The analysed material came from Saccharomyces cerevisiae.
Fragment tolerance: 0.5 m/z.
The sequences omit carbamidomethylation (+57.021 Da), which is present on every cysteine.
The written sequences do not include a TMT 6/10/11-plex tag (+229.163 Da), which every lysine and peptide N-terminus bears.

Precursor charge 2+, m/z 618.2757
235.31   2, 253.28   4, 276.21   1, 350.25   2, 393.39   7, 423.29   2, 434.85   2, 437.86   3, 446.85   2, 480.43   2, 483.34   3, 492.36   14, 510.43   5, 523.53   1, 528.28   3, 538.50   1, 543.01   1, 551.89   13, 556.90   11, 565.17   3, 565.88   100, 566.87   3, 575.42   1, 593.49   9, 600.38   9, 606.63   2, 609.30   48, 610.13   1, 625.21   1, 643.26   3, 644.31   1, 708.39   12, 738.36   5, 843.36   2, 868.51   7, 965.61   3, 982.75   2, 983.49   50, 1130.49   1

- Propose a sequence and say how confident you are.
  YSLDCDFS
P(correct): 99%

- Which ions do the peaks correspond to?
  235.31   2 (y2-H2O+), 253.28   4 (y2+), 276.21   1 (unknown), 350.25   2 (y3-H2O+), 393.39   7 (b1+), 423.29   2 (unknown), 434.85   2 (unknown), 437.86   3 (unknown), 446.85   2 (unknown), 480.43   2 (unknown), 483.34   3 (unknown), 492.36   14 (unknown), 510.43   5 (unknown), 523.53   1 (unknown), 528.28   3 (y4+), 538.50   1 (unknown), 543.01   1 (unknown), 551.89   13 (unknown), 556.90   11 (unknown), 565.17   3 (unknown), 565.88   100 (unknown), 566.87   3 (unknown), 575.42   1 (b3-H2O+), 593.49   9 (b3+), 600.38   9 (unknown), 606.63   2 (unknown), 609.30   48 (p-H2O++), 610.13   1 (unknown), 625.21   1 (unknown), 643.26   3 (y5+), 644.31   1 (y5+ 13C), 708.39   12 (b4+), 738.36   5 (y6-H2O+), 843.36   2 (unknown), 868.51   7 (b5+), 965.61   3 (b6-H2O+), 982.75   2 (unknown), 983.49   50 (b6+), 1130.49   1 (unknown)

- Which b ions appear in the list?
  b1, b3, b4, b5 and b6.

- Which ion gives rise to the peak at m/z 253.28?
  m/z 253.28 is assigned as y2+, that is, the last 2 residues (FS), charge 1+.